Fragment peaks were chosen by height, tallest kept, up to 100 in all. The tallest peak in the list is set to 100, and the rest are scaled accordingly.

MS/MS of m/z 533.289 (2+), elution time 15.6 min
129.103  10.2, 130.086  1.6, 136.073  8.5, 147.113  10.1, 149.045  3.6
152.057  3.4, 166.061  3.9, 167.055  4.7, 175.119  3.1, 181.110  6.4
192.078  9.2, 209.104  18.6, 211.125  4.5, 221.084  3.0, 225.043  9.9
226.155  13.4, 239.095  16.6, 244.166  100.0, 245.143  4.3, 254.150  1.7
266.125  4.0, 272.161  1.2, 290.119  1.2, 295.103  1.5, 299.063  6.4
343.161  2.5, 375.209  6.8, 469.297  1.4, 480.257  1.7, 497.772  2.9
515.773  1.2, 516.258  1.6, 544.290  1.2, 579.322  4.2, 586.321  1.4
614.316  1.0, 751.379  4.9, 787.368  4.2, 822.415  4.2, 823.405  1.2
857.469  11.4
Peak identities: 129.103 -> y1-H2O | 130.086 -> y1-NH3 | 147.113 -> y1 | 181.110 -> a2 | 209.104 -> b2 | 226.155 -> y2-H2O | 244.166 -> y2 | 254.150 -> int. GTL-H2O | 266.125 -> b3 | 272.161 -> int. GTL | 343.161 -> int. VQD | 480.257 -> b5 | 497.772 -> y9²⁺ | 579.322 -> b6 | 586.321 -> y5 | 822.415 -> b8 | 857.469 -> y8
Candidates, best first:
- AHGTLVQDPK (99%)
Chemical formula: C46H76N14O15 | Theoretical neutral mass: 1064.5615 Da | Bonds covered: 7 of 9 | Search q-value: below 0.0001 | Protein match: Uncharacterized protein (BruAb1_0419, Q57EW8) | Protein's organism: Brucella abortus | Order taken from the database: T4-L5, Q7-D8

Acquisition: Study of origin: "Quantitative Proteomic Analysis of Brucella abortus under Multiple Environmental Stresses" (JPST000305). Sample species: Brucella abortus. Sample conditions: strain: 104-M; material: cells. Digest: trypsin. Spectra from Q Exactive.